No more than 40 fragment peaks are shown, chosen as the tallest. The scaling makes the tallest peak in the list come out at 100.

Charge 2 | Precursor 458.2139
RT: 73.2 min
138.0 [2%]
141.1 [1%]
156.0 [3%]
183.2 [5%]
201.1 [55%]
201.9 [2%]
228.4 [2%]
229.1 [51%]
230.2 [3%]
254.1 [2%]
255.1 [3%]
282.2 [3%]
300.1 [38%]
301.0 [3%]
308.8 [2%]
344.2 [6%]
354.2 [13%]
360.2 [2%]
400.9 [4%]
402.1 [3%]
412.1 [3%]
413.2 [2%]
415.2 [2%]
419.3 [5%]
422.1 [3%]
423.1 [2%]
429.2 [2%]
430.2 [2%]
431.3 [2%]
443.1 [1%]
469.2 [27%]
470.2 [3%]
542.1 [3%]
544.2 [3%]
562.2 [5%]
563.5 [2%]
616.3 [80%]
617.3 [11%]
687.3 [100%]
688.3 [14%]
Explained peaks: [(156.0, "y1 +H"), (354.2, "y3 +PT"), (469.2, "y4 +D"), (616.3, "y5 +F"), (687.3, "y6 +A"), (344.2, "y6^2"), (400.9, "y7^2 +L"), (229.1, "b2 +DL"), (300.1, "b3 +A"), (562.2, "b5 +FD"), (282.2, "b3-H2O"), (429.2, "b4-H2O"), (430.2, "b4-NH3"), (544.2, "b5-H2O"), (201.1, "a2"), (419.3, "a4"), (470.2, "y4 iso1"), (617.3, "y5 iso1"), (688.3, "y6 iso1")]
Likeliest peptide: DLAFDPTH
Estimated confidence: very high, 99%
Alternatives: none
Mods: none
Chemical formula: C41H58N10O14
Error: -0.2 ppm
Intensity explained: 90%
Bond coverage: 6 of 7
From protein: Aconitase-ribosomal protein bL21m fusion protein (aco2, Q9P7D4)
Protein positions: 514-521

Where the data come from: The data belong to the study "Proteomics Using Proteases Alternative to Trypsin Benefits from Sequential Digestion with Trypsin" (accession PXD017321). Species sampled: Schizosaccharomyces pombe OY26. The sample: strain: oy26; material: whole cell lysate; extract: in-gel digest with AspN. The proteins underwent Asp-N digestion. Run on LTQ Orbitrap Elite, fragmented with CID. Fragment masses are of low resolution, good to about 0.5 m/z.